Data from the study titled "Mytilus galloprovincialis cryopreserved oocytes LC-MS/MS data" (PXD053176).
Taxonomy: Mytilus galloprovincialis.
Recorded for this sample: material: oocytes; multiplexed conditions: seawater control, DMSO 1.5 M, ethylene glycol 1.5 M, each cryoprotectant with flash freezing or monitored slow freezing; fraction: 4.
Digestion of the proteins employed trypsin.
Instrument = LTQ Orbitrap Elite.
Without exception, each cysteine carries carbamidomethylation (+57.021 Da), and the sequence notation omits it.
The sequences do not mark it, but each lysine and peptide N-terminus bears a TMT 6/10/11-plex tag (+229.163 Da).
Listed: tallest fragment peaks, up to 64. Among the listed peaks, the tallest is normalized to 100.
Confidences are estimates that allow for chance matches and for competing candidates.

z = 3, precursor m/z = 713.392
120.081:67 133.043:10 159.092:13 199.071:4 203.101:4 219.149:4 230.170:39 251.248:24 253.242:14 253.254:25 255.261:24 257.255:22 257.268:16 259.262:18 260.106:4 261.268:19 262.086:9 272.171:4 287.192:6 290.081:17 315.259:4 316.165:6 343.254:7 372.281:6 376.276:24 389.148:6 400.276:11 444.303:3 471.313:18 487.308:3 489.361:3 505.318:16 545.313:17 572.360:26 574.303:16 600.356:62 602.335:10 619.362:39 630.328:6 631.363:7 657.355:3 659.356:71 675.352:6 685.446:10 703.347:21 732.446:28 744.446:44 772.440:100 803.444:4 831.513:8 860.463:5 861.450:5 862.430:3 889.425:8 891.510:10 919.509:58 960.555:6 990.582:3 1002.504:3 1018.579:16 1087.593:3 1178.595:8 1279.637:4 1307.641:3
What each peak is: y1 +K = 376.276, y2 +E = 505.318, y3 +N = 619.362, y4 +I = 732.446, y5 +V = 831.513, y6 +E = 960.555, b1 +L = 343.254, b3 +SD = 545.313, b4 +G = 602.335, b5 +G = 659.356, b6 +I = 772.440, b7 +F = 919.509, b8 +V = 1018.579, b10 +CE = 1307.641, y2-H2O = 487.308, y9-NH3 2+ = 675.352, a1 = 315.259, a5 = 631.363, a6 = 744.446, a7 = 891.510, a8 = 990.582, VC internal = 260.106, CE-CO internal = 262.086, CE internal = 290.081, VCE internal = 389.148, immonium F = 120.081, immonium C(cam) = 133.043, intact tag = 230.170
Sequences that fit:
1. LSDGGIFVCEVINEK 99%
Mods: only the fixed ones; Elemental formula: C89[13C]8H158N20[15N]2O29S; Calculated mass: 2137.1495 Da; Intensity explained: 59%; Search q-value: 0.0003